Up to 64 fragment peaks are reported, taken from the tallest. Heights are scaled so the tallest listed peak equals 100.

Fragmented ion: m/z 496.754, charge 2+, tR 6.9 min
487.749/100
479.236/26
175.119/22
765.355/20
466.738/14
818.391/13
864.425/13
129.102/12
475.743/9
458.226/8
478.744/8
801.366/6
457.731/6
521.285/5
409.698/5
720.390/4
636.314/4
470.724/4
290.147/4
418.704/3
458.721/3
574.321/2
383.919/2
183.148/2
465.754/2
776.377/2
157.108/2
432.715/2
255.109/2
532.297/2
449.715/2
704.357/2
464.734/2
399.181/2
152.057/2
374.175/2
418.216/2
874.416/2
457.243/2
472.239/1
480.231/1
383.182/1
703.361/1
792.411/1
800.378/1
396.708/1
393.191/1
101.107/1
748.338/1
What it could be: {"RFNREDR": "99%"}
Modified residues: none
Formula: C40H65N17O13
Theoretical neutral mass: 991.4948 Da
Taxon: Akkermansia muciniphila
Residues whose order the peaks leave open: F2-N3
Annotated peaks: 175.12 y1 | 290.15 y2 | 418.70 y6++ | 418.22 b3 | 574.32 b4 | 703.36 b5 | 818.39 b6 | 409.70 b6++ | 157.11 y1-H2O | 800.38 b6-H2O | 801.37 b6-NH3 | 487.75 parent-H2O++

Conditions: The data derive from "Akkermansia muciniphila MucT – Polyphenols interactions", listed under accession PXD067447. The sample comes from Akkermansia muciniphila ATCC BAA-835. The sample: strain: MucT (ATCC BAA-835); material: cells; medium: basal medium; treatment: vehicle control; time: 21 h. The proteins were cleaved with trypsin. Data were collected with HCD fragmentation on Orbitrap Exploris 480.